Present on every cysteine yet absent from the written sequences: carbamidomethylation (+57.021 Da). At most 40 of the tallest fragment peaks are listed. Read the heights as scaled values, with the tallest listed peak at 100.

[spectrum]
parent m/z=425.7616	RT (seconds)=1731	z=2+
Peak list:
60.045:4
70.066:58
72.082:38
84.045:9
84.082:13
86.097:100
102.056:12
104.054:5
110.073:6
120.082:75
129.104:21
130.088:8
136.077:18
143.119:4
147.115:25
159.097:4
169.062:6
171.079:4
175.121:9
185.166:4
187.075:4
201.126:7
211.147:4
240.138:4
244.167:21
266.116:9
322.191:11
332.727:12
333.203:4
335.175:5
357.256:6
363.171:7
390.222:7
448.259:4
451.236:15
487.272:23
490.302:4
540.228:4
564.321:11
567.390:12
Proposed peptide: EGPPLLPK [secure]
Chemical formula: C40H67N9O11
Precursor error: +14.8 ppm
Matched intensity: 55%
Source protein: Rab11 family-interacting protein 1 (RAB11FIP1, Q6WKZ4)
Position in protein: 626-633
Termini: one end was not made by the enzyme
Residues the ladder does not order: E1-G2, P4-L5
Assignments: 70.066: immonium P | 84.045: immonium E-H2O | 84.082: immonium K-NH3 | 86.097: immonium L/I | 102.056: a1 | 129.104: y1-H2O | 130.088: y1-NH3 | 147.115: y1 | 169.062: b2-H2O | 187.075: b2 | 211.147: internal PL | 244.167: y2 | 266.116: b3-H2O | 332.727: y6++ | 357.256: y3 | 363.171: b4-H2O | 567.390: y5

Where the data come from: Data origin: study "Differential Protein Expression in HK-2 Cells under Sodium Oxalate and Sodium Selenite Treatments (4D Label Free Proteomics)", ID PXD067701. Source organism: Homo sapiens. Recorded for this sample: strain: HK-2; material: cells. The protease here was trypsin. Instrument = Q Exactive; fragmentation = HCD.